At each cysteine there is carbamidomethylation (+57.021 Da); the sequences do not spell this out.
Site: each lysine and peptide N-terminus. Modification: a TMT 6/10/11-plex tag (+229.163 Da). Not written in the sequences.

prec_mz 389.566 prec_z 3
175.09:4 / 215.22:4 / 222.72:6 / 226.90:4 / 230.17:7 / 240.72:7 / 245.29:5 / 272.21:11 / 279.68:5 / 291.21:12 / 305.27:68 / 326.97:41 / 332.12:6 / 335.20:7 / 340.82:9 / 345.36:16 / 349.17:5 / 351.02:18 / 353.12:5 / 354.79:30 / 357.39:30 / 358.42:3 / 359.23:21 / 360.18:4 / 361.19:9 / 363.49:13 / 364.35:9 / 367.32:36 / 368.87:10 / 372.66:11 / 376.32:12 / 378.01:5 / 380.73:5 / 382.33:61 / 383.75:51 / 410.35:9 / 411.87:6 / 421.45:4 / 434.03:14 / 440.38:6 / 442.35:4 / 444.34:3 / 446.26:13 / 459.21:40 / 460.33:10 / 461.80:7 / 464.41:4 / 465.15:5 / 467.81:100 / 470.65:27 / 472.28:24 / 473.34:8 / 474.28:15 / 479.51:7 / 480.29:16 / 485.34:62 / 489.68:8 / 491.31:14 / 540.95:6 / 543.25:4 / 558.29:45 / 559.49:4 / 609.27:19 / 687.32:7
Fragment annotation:
175.09,y1
459.21,y4
230.17,y4^2
558.29,y5
279.68,y5^2
687.32,y6
367.32,b1
480.29,b2
609.27,b3
305.27,b3^2
354.79,b4^2
411.87,b5^2
440.38,b6^2
383.75,p-H2O^3
460.33,y4 13C
559.49,y5 13C
Top candidate: HLEVNGLR
Probability correct: 99%
Modifications: only the fixed ones
Elemental formula: C48[13C]4H88N15[15N]O14
Monoisotopic mass: 1165.6770 Da
Explained intensity: 34%
Protein: Uncharacterized protein (PAPYR_6597, A0ABQ8UKG7)
Protein positions: 185-192
Species: Paratrimastix pyriformis
Observed mass: 1165.676 Da
Residues whose order the peaks leave open: none

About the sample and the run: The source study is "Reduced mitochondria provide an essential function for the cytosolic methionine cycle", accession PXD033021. Sample origin: Paratrimastix pyriformis. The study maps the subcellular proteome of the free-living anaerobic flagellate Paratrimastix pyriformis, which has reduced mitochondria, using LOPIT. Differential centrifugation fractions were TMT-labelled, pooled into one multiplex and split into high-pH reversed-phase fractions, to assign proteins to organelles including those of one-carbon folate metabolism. For digestion, trypsin was used. How were the spectra acquired? On Orbitrap Fusion, using CID. Fragment tolerance: 0.5 m/z.